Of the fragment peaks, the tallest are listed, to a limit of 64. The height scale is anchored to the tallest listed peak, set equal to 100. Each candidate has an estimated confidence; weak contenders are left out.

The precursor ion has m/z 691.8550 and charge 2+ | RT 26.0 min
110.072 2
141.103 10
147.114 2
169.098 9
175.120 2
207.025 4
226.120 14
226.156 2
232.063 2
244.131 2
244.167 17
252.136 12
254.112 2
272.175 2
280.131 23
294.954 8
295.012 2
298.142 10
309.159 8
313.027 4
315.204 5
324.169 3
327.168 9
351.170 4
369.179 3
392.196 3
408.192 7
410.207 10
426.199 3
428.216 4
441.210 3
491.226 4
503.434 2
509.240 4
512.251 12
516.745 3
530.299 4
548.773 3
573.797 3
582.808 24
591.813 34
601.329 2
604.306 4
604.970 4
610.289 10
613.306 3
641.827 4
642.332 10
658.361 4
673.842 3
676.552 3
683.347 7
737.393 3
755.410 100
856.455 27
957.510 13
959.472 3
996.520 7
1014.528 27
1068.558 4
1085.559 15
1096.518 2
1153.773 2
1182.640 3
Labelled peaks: int(PA-CO) at 141.103 | y1 at 147.114 | int(PA) at 169.098 | int(PAG) at 226.120 | y2-H2O at 226.156 | y2 at 244.167 | b3-H2O at 280.131 | b3 at 298.142 | y3 at 315.204 | int(TPAG) at 327.168 | b4-H2O at 351.170 | b4 at 369.179 | b5-H2O at 408.192 | b5 at 426.199 | int(PAGTT) at 428.216 | int(PGASQ) at 441.210 | b6-H2O at 509.240 | int(PGASQA) at 512.251 | y5 at 530.299 | y13-H2O++ at 582.808 | y13++ at 591.813 | y6 at 601.329 | b7-H2O at 610.289 | y14++ at 642.332 | y7 at 658.361 | precursor-NH3++ at 683.347 | y8-H2O at 737.393 | y8 at 755.410 | y9 at 856.455 | y10 at 957.510 | y11-H2O at 996.520 | y11 at 1014.528 | y12-NH3 at 1068.558 | y12 at 1085.559 | y13 at 1182.640
Potential peptides:
* (+42.01)-GTPAGTTPGASQAPK (0.99)
Modified residues: acetylation on the N-terminus
Formula: C58H95N17O22
Theoretical neutral mass: 1381.6838 Da
Precursor mass error: +8.4 ppm
Bond coverage: 13 of 14
Measured neutral mass: 1381.695 Da
Stretches of unproven order: S11-Q12

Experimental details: Biological source: Homo sapiens. Enzyme used for proteolysis: trypsin. Peptide fragmentation: HCD.